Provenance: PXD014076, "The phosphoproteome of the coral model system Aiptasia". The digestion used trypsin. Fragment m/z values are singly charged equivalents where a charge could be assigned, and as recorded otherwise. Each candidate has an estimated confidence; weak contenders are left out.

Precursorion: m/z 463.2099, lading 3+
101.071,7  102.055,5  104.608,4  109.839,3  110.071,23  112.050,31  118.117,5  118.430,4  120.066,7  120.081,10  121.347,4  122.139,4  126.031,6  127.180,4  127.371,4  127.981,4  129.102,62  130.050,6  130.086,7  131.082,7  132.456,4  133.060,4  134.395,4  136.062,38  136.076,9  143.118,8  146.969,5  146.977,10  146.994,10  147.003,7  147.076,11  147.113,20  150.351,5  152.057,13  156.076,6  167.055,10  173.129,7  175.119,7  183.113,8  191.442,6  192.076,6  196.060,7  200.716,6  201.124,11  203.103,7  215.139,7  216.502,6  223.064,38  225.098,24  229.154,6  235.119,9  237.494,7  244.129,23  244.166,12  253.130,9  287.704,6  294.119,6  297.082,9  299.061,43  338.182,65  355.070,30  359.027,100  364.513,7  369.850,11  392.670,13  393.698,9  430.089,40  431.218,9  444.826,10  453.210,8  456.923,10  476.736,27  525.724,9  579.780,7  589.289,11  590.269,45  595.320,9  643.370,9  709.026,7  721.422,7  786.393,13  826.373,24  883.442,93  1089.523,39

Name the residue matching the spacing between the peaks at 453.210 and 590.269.
The gap is 137.059, which matches histidine (H), residue mass 137.059.

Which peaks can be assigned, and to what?
y(1) +R 175.12; y(3) +DY 453.21; y(4) +H 590.27; y(6) +PV 786.39; y(6)²⁺ 393.70; y(7) +P 883.44; b(2) +LS 201.12; b(3) +H 338.18; b(9)²⁺ 525.72; y(9)-H3PO4 1089.52; b(2)-H2O 183.11; b(9)-H3PO4²⁺ 476.74; a(2) 173.13; H immonium 110.07; Y immonium 136.08

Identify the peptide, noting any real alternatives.
LSHS[Phospho]PPVHDYR
Match probability: 0.95